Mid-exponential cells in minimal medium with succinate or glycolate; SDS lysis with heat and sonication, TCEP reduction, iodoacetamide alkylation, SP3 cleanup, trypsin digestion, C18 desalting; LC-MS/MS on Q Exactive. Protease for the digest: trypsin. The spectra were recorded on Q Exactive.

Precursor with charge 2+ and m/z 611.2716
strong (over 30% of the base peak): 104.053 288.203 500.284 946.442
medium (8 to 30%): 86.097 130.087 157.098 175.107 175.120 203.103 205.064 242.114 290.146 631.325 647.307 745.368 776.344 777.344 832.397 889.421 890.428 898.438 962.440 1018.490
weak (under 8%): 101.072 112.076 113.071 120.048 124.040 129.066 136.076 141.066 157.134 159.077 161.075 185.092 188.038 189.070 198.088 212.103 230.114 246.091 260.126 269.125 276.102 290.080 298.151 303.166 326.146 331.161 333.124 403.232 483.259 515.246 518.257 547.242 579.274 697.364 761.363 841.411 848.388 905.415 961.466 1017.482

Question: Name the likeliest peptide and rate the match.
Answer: AGM(ox)GGSNMPDLR [99%]

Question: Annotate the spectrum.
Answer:
86.097 imm. L/I
101.072 a2
104.053 imm. M
129.066 b2
175.120 y1
205.064 internal-GM(ox)
212.103 b3-CH4SO
246.091 internal-NM
269.125 b4-CH4SO
276.102 b3
288.203 y2
326.146 b5-CH4SO
333.124 b4
403.232 y3
483.259 y4-NH3
500.284 y4
515.246 y10-CH4SO^2+
547.242 y10^2+
579.274 parent-CH4SO^2+
631.325 y5
745.368 y6
832.397 y7
889.421 y8
890.428 y8 iso1
946.442 y9

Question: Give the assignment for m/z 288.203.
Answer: For m/z 288.203, the assignment is y2: the last 2 residues (LR), charge 1+.

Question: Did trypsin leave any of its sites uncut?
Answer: None were missed.

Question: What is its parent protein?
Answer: Peptidyl-prolyl cis-trans isomerase (Pden_1916, A1B3B6), residues 104 to 115.